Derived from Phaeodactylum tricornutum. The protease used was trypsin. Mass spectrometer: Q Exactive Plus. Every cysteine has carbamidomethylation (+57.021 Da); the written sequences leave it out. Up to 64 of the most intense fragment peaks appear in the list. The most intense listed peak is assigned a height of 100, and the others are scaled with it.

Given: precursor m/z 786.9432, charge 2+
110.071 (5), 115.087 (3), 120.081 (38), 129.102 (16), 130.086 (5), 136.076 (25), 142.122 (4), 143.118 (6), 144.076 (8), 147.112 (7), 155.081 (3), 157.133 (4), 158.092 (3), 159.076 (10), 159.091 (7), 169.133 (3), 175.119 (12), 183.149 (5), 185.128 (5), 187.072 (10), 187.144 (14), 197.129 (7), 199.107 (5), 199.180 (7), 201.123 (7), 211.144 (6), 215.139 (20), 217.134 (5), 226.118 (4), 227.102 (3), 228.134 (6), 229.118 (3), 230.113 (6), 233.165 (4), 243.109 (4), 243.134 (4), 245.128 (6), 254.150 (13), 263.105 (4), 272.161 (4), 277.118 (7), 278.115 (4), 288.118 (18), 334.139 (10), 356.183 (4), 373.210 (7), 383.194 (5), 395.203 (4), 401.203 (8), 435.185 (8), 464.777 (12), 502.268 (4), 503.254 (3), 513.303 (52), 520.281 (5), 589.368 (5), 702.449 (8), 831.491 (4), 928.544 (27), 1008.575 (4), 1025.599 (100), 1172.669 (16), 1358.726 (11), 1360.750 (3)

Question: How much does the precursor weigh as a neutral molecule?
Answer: It is 1571.872 Da, since (m/z − 1.00728) × 2 gives that value.

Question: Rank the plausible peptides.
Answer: LTGEFPPELTLLSR
Probability correct: 0.90
Other possibilities: none found

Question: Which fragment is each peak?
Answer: y9 (1025.599); y9++ (513.303); F immonium (120.081); y8 (928.544); b2 (215.139); int. TGE (288.118); y10 (1172.669); a2 (187.144); b3-H2O (254.150); y8++ (464.777); y1 (175.119); y12 (1358.726); int. TG (159.076); int. GEF (334.139); int. GE (187.072); int. TGEF (435.185); b4 (401.203); y6 (702.449); a4 (373.210); int. LS (201.123); int. EF (277.118); b2-H2O (197.129); y2-NH3 (245.128); b4-H2O (383.194); y5 (589.368); int. PE-CO (199.107); b3 (272.161); y9-NH3 (1008.575); int. EL (243.134); y7 (831.491); y1-NH3 (158.092); int. PE (227.102)

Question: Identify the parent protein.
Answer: Leucine-rich repeat-containing N-terminal plant-type domain-containing protein (PHATRDRAFT_45679, B7FYI1), residues 418 to 431.

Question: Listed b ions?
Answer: b2, b3 and b4.